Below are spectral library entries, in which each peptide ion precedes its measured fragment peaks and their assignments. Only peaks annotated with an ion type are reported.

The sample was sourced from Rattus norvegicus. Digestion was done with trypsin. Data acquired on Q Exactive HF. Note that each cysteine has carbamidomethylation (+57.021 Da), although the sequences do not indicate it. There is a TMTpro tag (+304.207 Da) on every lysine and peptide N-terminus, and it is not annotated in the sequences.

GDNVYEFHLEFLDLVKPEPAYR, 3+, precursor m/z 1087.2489
<mz>110.071</mz><i>60</i> <immonium H>
<mz>120.081</mz><i>20</i> <immonium F>
<mz>136.076</mz><i>34</i> <immonium Y>
<mz>175.119</mz><i>23</i> <y1>
<mz>305.215</mz><i>13</i> <intact tag>
<mz>477.263</mz><i>18</i> <b2>
<mz>506.273</mz><i>59</i> <y4>
<mz>591.307</mz><i>18</i> <b3>
<mz>662.380</mz><i>11</i> <a4>
<mz>690.380</mz><i>41</i> <b4>
<mz>732.369</mz><i>100</i> <y6>
<mz>853.438</mz><i>32</i> <b5>
<mz>982.481</mz><i>74</i> <b6>
<mz>1101.555</mz><i>11</i> <a7>
<mz>1129.550</mz><i>80</i> <b7>
<mz>1164.670</mz><i>55</i> <y7>
<mz>1238.615</mz><i>28</i> <a8>
<mz>1263.745</mz><i>21</i> <y8>
<mz>1266.609</mz><i>71</i> <b8>
<mz>1376.826</mz><i>63</i> <y9>
<mz>1491.852</mz><i>46</i> <y10>
<mz>1508.736</mz><i>74</i> <b10>
<mz>1604.935</mz><i>25</i> <y11>
<mz>1881.047</mz><i>29</i> <y13>
<mz>1883.916</mz><i>31</i> <b13>
Estimated confidence: 0.99